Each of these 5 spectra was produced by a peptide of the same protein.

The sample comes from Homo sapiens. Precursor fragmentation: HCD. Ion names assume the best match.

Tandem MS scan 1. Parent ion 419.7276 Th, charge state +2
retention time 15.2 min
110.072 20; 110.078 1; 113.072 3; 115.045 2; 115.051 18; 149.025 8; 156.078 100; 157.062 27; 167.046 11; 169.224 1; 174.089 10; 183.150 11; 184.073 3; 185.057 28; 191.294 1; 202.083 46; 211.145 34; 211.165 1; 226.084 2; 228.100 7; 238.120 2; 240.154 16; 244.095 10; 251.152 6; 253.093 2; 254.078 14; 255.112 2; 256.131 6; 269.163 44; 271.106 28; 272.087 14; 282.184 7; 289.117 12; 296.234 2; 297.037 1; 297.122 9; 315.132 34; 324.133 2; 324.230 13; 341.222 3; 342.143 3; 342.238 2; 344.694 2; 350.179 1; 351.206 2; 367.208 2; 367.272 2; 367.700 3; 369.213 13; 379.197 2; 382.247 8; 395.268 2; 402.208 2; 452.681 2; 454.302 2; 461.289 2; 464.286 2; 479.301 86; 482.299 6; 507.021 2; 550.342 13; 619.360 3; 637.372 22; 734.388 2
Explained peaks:
156.078	y1 +H
269.163	y2 +I
382.247	y3 +L
479.301	y4 +P
240.154	y4²⁺
550.342	y5 +A
637.372	y6 +S
202.083	b2 +SN
289.117	b3 +S
251.152	y2-H2O
461.289	y4-H2O
619.360	y6-H2O
734.388	y7-NH3
367.208	y7-H2O²⁺
367.700	y7-NH3²⁺
184.073	b2-H2O
185.057	b2-NH3
271.106	b3-H2O
272.087	b3-NH3
342.143	b4-H2O
174.089	a2
183.150	int(PL-CO)
211.145	int(PL)
238.120	int(SAP-H2O)
256.131	int(SAP)
282.184	int(APL)
324.230	int(PLI)
369.213	int(SAPL)
395.268	int(APLI)
110.072	imm H
Rank 1: SNSAPLIH (almost certain, 99%)

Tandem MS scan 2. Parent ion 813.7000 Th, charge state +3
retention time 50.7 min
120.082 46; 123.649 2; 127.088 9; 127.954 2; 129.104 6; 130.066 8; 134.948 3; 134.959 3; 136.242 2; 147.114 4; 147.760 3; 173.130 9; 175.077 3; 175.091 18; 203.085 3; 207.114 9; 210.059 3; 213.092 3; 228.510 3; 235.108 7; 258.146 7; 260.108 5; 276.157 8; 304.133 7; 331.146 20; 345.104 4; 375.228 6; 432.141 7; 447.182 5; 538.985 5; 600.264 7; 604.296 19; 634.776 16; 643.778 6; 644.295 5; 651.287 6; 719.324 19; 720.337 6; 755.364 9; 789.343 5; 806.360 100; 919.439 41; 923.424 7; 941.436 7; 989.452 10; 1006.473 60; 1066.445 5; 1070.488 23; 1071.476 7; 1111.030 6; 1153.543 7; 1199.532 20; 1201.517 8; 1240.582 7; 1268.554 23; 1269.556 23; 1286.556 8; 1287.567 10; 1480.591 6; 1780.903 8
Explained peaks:
147.114	y1 +K
276.157	y2 +E
375.228	y3 +V
604.296	y5 +ND
719.324	y6 +D
806.360	y7 +S
919.439	y8 +L
1006.473	y9 +S
1153.543	y10 +F
1240.582	y11 +S
203.085	b2 +AM
331.146	b3 +Q
755.364	b7
941.436	b8 +W
1070.488	b9 +E
1199.532	b10 +E
600.264	b10²⁺
1286.556	b11 +S
643.778	b11²⁺
129.104	y1-H2O
258.146	y2-H2O
130.066	y2-NH3²⁺
789.343	y7-NH3
989.452	y9-NH3
651.287	b6-NH3
923.424	b8-H2O
1268.554	b11-H2O
634.776	b11-H2O²⁺
175.091	a2
207.114	int(SF-CO)
235.108	int(SF)
260.108	int(MQ)
345.104	int(DND)
432.141	int(SDND)
120.082	imm F
1269.556	b11-H2O+i
1287.567	b11+i
Rank 1: AMQISHSWEESFSLSDNDVEK (almost certain, 99%)

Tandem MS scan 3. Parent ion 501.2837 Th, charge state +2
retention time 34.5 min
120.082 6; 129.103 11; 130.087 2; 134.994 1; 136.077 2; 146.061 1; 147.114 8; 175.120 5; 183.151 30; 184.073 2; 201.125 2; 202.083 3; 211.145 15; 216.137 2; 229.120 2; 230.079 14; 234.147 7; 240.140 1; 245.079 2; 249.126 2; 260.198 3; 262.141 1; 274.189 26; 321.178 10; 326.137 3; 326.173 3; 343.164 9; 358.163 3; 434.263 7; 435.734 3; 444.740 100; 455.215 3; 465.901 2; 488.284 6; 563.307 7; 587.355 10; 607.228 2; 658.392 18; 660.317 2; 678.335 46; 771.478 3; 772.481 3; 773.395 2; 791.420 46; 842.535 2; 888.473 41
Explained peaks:
147.114	y1 +K
234.147	y2 +S
321.178	y3 +S
434.263	y4 +L
563.307	y5 +E
678.335	y6 +D
791.420	y7 +L
888.473	y8 +P
444.740	y8²⁺
211.145	b2 +IP
129.103	y1-H2O
130.087	y1-NH3
216.137	y2-H2O
435.734	y8-H2O²⁺
183.151	a2
201.125	int(LS)
229.120	int(LD)
245.079	int(DE)
326.173	int(PLD)
358.163	int(LDE)
455.215	int(PLDE)
Rank 1: IPLDELSSK (almost certain, 99%)

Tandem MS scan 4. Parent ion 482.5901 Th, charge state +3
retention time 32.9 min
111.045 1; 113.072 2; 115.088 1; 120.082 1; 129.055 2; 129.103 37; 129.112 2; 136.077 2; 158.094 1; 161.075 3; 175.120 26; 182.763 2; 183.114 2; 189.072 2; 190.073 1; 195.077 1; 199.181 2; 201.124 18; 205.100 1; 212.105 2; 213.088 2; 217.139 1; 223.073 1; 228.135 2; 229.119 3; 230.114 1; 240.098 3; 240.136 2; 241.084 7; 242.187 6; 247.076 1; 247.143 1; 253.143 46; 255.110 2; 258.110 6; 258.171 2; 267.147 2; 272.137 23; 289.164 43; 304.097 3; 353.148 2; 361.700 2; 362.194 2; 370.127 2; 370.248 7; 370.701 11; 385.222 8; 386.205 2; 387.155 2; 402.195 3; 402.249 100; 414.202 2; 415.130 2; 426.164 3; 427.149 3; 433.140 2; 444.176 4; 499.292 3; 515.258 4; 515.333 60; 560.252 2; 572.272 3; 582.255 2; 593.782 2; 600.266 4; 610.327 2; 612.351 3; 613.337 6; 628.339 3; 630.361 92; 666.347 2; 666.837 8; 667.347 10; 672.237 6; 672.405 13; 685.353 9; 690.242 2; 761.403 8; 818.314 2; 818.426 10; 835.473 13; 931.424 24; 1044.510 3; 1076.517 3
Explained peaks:
175.120	y1 +R
289.164	y2 +N
402.249	y3 +I
515.333	y4 +L
258.171	y4²⁺
630.361	y5 +D
761.403	y6 +M
818.426	y7 +G
1076.517	y9 +EE
402.195	y10³⁺ +Q
666.837	y11²⁺ +K
242.187	b2 +IK
370.248	b3 +Q
499.292	b4 +E
628.339	b5 +E
685.353	b6 +G
931.424	b8 +MD
1044.510	b9 +L
158.094	y1-NH3
272.137	y2-NH3
385.222	y3-NH3
612.351	y5-H2O
613.337	y5-NH3
593.782	y10-H2O²⁺
610.327	b5-H2O
667.347	b6-H2O
161.075	int(GM-CO)
189.072	int(GM)
201.124	int(DL-CO)
228.135	int(IN)
229.119	int(DL)
230.114	int(QE-CO)
240.098	int(QE-H2O)
247.076	int(MD)
258.110	int(QE)
304.097	int(GMD)
386.205	int(KQE)
387.155	int(QEE)
433.140	int(EGMD)
444.176	int(QEEG)
Rank 1: IKQEEGMDLINR (almost certain, 99%)

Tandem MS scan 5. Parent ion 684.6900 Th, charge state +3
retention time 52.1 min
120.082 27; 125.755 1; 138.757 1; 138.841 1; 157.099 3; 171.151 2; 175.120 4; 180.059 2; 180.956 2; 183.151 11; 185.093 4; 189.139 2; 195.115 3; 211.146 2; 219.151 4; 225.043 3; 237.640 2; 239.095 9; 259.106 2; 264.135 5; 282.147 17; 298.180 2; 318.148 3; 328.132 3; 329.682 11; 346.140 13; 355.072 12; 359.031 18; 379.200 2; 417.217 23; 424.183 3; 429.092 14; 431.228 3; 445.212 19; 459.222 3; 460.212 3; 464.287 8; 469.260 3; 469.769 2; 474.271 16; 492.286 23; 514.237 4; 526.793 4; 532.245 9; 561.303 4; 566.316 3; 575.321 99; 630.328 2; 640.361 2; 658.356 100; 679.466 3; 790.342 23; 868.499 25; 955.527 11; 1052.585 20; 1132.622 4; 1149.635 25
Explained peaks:
175.120	y1 +R
474.271	y4 +PTT
237.640	y4²⁺
561.303	y5 +S
658.356	y6 +P
329.682	y6²⁺
868.499	y8 +PI
955.527	y9 +S
1052.585	y10 +P
526.793	y10²⁺
1149.635	y11 +P
575.321	y11²⁺
346.140	b3 +[-17.0265]-QSF
445.212	b4 +V
532.245	b5 +S
790.342	b8 +SNG
469.260	y9-H2O²⁺
566.316	y11-H2O²⁺
328.132	b3-H2O
514.237	b5-H2O
318.148	a3
417.217	a4
157.099	int(PS-CO)
183.151	int(LP-CO)
185.093	int(PS)
195.115	int(PP)
211.146	int(LP)
259.106	int(SNG)
264.135	int(PPS-H2O)
282.147	int(PPS)
298.180	int(SPI)
379.200	int(PPSP)
492.286	int(PPSPI)
120.082	imm F
Rank 1: [-17.0265]-QSFVSSNGLPPSPIPSPTTR (almost certain, 99%)

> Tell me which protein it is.
PPP2R1A-PPP2R2A-interacting phosphatase regulator 1 (PABIR1, Q96E09).

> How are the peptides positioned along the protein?
SNSAPLIH (35-42), IKQEEGMDLINR (88-99), AMQISHSWEESFSLSDNDVEK (110-130), QSFVSSNGLPPSPIPSPTTR (162-181), IPLDELSSK (279-287).

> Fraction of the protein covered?
Sequence coverage: 70/287 residues, 24%.